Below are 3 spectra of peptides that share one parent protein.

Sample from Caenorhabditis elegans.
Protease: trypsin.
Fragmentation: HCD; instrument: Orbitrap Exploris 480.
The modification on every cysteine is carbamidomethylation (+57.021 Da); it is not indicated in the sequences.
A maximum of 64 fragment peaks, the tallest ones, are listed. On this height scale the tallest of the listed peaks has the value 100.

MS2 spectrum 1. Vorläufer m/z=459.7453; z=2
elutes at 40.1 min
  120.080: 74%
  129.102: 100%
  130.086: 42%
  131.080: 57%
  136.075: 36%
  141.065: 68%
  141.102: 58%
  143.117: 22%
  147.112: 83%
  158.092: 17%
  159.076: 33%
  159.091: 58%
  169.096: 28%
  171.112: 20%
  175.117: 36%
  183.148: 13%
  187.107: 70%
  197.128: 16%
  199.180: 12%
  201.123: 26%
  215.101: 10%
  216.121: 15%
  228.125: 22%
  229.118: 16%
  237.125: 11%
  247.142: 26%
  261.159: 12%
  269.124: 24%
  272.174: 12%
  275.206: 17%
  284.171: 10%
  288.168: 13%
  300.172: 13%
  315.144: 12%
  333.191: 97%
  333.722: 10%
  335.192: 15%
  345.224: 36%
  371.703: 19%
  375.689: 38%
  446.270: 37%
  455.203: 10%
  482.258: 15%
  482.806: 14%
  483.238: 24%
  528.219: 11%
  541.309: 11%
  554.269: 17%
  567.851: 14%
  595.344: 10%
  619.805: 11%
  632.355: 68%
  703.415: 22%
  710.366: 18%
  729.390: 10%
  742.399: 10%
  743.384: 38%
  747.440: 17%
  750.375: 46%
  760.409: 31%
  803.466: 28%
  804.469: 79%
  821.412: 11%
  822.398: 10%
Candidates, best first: {"GTQWIWK": "99%"}
Assigned peaks: {"y_1-H2O": 129.10, "y_2": 333.19, "y_1": 147.11, "y_4": 632.36, "b_2-H2O": 141.07, "W immonium": 159.09, "a_2": 131.08, "y_1-NH3": 130.09, "y_5-NH3": 743.38, "y_3": 446.27, "b_2": 159.08, "y_5": 760.41, "b_3-H2O": 269.12, "b_4-H2O": 455.20}

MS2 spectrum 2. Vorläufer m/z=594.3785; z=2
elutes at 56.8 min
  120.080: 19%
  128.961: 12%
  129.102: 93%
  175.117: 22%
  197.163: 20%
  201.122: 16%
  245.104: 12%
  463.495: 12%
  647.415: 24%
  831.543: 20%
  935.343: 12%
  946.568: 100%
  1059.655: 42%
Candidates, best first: {"KIDALLVFLR": "99%"}
Assigned peaks: {"y_8": 946.57, "y_9": 1059.66, "y_5": 647.42, "y_1": 175.12, "y_7": 831.54, "F immonium": 120.08}

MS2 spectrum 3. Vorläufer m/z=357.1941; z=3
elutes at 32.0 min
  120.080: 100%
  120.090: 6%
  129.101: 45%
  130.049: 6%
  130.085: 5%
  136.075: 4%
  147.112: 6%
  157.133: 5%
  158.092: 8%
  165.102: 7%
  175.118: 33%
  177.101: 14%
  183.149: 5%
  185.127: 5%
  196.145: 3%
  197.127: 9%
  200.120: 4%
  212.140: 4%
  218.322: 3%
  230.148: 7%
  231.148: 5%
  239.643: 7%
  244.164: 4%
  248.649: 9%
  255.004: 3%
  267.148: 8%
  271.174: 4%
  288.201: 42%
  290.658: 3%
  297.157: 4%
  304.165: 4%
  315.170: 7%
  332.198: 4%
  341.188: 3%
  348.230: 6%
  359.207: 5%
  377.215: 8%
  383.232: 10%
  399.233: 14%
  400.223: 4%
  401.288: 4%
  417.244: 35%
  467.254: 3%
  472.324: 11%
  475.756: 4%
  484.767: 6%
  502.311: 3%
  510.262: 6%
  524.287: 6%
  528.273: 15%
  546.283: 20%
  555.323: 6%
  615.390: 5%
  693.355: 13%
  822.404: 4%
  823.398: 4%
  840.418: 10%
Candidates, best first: {"TKFFEELR": "99%"}
Assigned peaks: {"F immonium": 120.08, "y_2": 288.20, "y_3": 417.24, "y_1": 175.12, "y_4": 546.28, "y_4-H2O": 528.27, "y_3-H2O": 399.23, "y_5": 693.36, "y_6": 840.42, "b_3": 377.22, "y_1-NH3": 158.09, "b_2": 230.15, "y_7^2": 484.77, "b_4": 524.29, "b_3-H2O": 359.21, "y_3-H2O^2": 200.12, "y_7-H2O^2": 475.76, "b_2-H2O": 212.14, "y_6-NH3": 823.40, "y_6-H2O": 822.40, "y_2-NH3": 271.17, "y_3-NH3": 400.22}

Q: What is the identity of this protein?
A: Mediator of RNA polymerase II transcription subunit 17 (mdt-17, Q9NAL4).

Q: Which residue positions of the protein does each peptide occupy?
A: GTQWIWK (166-172), TKFFEELR (210-217), KIDALLVFLR (656-665).

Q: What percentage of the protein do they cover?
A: 4% of the protein: 25 of 667 residues.